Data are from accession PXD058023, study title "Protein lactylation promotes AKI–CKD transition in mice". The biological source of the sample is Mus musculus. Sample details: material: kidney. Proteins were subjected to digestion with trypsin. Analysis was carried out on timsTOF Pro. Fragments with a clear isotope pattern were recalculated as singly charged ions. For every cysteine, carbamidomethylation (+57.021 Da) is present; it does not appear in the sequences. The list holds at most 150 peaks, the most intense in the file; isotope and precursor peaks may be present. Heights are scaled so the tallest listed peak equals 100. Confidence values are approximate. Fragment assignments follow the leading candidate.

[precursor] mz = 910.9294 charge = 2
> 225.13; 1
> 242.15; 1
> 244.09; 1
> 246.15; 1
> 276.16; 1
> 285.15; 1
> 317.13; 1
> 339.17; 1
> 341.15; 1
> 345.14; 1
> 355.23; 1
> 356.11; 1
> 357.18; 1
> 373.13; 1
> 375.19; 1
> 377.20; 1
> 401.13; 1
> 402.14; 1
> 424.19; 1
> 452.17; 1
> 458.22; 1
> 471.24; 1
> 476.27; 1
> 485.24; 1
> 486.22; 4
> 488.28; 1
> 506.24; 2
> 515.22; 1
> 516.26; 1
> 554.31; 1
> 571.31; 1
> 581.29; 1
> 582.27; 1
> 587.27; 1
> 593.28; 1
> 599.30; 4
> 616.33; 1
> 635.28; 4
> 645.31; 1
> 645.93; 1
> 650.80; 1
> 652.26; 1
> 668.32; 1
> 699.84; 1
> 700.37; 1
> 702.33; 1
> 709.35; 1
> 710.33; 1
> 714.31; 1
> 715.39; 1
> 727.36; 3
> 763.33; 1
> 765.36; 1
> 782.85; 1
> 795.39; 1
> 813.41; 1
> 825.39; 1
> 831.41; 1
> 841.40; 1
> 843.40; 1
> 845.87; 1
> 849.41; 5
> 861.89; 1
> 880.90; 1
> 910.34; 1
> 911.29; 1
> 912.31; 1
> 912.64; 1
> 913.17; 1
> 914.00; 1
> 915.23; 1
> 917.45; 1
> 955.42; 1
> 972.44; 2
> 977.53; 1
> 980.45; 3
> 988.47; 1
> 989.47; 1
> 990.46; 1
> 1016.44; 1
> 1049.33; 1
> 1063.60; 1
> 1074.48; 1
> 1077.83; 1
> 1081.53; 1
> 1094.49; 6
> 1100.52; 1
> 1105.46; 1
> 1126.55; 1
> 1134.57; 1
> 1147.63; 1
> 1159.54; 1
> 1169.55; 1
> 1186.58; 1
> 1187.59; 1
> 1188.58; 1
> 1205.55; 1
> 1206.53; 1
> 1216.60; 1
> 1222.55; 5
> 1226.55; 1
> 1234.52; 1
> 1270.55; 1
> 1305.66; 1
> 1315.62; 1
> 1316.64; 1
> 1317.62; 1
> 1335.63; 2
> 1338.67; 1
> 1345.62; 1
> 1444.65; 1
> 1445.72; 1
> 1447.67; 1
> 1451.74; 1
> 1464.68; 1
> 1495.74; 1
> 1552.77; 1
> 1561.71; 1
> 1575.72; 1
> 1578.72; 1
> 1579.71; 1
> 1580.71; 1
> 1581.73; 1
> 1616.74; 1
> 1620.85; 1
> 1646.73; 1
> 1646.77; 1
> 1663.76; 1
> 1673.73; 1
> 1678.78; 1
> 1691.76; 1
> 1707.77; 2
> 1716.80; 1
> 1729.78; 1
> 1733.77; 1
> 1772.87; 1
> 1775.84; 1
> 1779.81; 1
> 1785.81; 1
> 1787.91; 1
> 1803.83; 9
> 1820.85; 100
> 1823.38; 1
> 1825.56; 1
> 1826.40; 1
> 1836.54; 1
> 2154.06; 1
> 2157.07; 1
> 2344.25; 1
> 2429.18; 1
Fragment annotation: 377.20 y3 +MAR, 506.24 y4 +E, 635.28 y5 +E, 849.41 y6 +K(+86.04), 980.45 y7 +M, 1094.49 y8 +N, 1222.55 y9 +Q, 1335.63 y10 +I, 668.32 y10 2+, 1464.68 y11 +E, 1707.77 y13 +QD, 242.15 b2 +LQ, 357.18 b3 +D, 486.22 b4 +E, 599.30 b5 +I, 727.36 b6 +Q, 841.40 b7 +N, 972.44 b8 +M, 1186.58 b9 +K(+86.04), 1315.62 b10 +E, 1444.65 b11 +E, 1646.73 b13 +MA, 831.41 y6-H2O, 1317.62 y10-H2O, 845.87 y13-NH3 2+, 339.17 b3-H2O, 581.29 b5-H2O, 582.27 b5-NH3, 709.35 b6-H2O, 710.33 b6-NH3, 955.42 b8-NH3, 1169.55 b9-NH3, 714.31 b11-NH3 2+, 458.22 a4, 571.31 a5, 813.41 a7, 1820.85 p, 373.13 internal QDE, 485.24 internal EIQN
Sequence: LQDEIQNMK(+86.04)EEMAR, probability 90%
Modified residues: hydroxyisobutyrylation on K9
Chemical formula: C74H125N21O28S2
Protein's organism: Mus musculus
Precursor neutral mass: 1819.844 Da
Residues whose order the peaks leave open: M12-A13